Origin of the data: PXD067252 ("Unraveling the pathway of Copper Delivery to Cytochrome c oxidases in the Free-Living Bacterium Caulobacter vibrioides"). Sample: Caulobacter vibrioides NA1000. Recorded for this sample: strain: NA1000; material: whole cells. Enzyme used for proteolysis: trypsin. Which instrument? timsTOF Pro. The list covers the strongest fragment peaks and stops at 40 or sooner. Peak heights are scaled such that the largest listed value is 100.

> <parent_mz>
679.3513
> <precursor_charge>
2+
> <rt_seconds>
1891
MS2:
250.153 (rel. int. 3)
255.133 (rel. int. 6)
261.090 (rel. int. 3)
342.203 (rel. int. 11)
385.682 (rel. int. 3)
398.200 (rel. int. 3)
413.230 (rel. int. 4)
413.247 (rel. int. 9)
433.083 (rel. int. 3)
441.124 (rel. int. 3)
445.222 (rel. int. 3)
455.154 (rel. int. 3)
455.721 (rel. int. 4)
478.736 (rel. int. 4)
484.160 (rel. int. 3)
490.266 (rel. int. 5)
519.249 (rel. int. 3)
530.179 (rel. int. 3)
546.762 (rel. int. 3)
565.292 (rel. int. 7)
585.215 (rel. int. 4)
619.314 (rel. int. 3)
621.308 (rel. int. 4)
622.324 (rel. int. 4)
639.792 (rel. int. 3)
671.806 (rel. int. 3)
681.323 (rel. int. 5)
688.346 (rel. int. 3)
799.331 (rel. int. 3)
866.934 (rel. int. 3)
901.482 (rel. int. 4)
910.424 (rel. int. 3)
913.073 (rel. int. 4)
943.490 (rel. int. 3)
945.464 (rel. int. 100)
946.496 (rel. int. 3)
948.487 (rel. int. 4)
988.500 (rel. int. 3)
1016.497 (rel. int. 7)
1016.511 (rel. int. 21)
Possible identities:
- LDIAPTQEDLSR | 0.90
From protein: histidine kinase (CCNA_00760, A0A0H3C5H6) | Protein positions: 267-278 | Species: Caulobacter vibrioides | Observed mass: 1356.688 Da
Ions assigned: y_8 (945.464) | b_3 (342.203) | b_4 (413.247) | y_10 2+ (565.292) | y_9 (1016.497) | y_4 (490.266) | y_5 (619.314)